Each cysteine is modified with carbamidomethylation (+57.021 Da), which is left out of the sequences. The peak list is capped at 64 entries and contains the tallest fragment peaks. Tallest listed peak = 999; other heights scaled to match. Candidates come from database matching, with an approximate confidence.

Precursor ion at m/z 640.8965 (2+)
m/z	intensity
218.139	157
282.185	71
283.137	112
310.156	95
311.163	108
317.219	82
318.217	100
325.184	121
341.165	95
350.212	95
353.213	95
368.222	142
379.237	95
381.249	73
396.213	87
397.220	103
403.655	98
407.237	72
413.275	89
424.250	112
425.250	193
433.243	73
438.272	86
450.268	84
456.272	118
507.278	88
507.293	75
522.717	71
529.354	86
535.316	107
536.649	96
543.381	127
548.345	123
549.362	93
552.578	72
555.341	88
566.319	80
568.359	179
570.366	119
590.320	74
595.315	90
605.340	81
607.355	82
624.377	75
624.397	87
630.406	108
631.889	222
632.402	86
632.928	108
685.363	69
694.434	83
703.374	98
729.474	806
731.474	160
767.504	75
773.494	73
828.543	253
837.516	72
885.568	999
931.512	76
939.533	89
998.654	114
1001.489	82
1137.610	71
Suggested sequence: GAGPIGVVSLLVAK
Probability: 99%
PTMs: none
Chemical formula: C59H105N15O16
Mass error: -6.2 ppm
Bonds covered: 8 of 13
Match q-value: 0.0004
Measured neutral mass: 1279.778 Da
Assigned peaks: y3 (317.219), y5 (543.381), y6 (630.406), y7 (729.474), y8 (828.543), y9 (885.568), y10 (998.654), y11^2 (548.345), b4 (283.137), b5 (396.213), y4-17 (413.275), y12-17^2 (568.359), prec-18^2 (631.889), int. GPIG (325.184)

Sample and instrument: Conditions of this sample: organism: Macaca fascicularis; material: sperm. Protease used: trypsin. MS used: timsTOF Pro.